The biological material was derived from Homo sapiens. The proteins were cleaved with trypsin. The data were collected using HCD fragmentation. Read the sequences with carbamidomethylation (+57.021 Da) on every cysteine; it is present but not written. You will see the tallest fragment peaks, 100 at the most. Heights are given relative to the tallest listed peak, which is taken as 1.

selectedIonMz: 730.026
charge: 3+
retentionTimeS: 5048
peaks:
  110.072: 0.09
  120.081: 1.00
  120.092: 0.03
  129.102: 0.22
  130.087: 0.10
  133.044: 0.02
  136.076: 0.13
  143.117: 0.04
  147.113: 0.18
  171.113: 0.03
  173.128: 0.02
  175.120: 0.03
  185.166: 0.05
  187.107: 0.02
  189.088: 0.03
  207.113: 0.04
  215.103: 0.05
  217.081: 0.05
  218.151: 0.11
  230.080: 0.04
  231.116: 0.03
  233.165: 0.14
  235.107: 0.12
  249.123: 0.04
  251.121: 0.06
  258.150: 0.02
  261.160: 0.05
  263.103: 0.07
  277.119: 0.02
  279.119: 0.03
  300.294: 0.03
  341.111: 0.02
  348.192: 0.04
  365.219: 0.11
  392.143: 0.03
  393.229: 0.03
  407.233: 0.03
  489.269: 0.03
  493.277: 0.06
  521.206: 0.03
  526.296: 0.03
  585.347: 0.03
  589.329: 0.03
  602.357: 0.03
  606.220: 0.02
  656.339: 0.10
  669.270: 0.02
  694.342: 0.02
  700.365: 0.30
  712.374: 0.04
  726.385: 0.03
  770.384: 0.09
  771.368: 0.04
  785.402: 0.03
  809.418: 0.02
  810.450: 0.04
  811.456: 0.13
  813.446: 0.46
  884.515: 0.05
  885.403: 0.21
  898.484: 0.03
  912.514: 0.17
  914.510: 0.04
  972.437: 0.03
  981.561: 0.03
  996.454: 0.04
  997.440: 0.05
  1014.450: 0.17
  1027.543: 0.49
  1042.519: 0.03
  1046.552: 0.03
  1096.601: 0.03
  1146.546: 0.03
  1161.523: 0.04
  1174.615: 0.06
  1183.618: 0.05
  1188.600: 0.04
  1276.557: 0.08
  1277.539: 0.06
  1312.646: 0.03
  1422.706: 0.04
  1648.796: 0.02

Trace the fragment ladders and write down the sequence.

The precursor's neutral mass is 2187.056 Da, given m/z 730.026 and charge 3+.

y series | from C-terminus | start H2O + H+ (19.018):
y1 147.113: +128.095 = K
y2 218.151: +71.038 = A
y3 365.219: +147.068 = F
y4 493.277: +128.058 = Q
y5 656.339: +163.062 = Y
y6 770.384: +114.045 = N
y7 885.403: +115.019 = D
y8 1014.450: +129.047 = E
y9 1161.523: +147.073 = F
y10 1276.557: +115.034 = D
Final y -> MH+: 911.51 = an open gap

b series, reading in from the N-terminus, initial value a proton (1.007):
b2 217.081: +216.074 = a gap that may be D + T, or E + S (this step gives no order)
b(n) 700.365: +483.284 = an open gap
b(n) 813.446: +113.081 = L/I
b(n) 912.514: +99.068 = V
b(n) 1027.543: +115.029 = D
b(n) 1174.615: +147.072 = F

Together the steps give (216.074 Da)(483.284 Da)LVDFEDNYQFAK, with each open stretch written as its mass. Leu and Ile weigh the same, so both are written L.

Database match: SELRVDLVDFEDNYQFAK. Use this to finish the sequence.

SE accounts for the 216.074 gap (calc. 216.075).
LRVD accounts for the 483.284 gap (calc. 483.281).
Calculated mass 2187.048 Da; observed 2187.056 Da.

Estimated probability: 99%
Interpreted peaks: 120.081 [immonium F]; 129.102 [y1-H2O]; 130.087 [y1-NH3]; 136.076 [immonium Y]; 147.113 [y1]; 187.107 [VD-CO internal]; 189.088 [a2]; 215.103 [VD internal]; 217.081 [b2]; 218.151 [y2]; 230.080 [DN internal]; 235.107 [DF-CO internal]; 249.123 [FE-CO internal]; 263.103 [DF internal]; 277.119 [FE internal]; 348.192 [y3-NH3]; 365.219 [y3]; 392.143 [DFE internal]; 407.233 [b7(2+)]; 493.277 [y4]; 656.339 [y5]; 700.365 [b6]; 770.384 [y6]; 813.446 [b7]; 884.515 [a8]; 885.403 [y7]; 912.514 [b8]; 996.454 [y8-H2O]; 1014.450 [y8]; 1027.543 [b9]; 1161.523 [y9]; 1174.615 [b10]; 1276.557 [y10]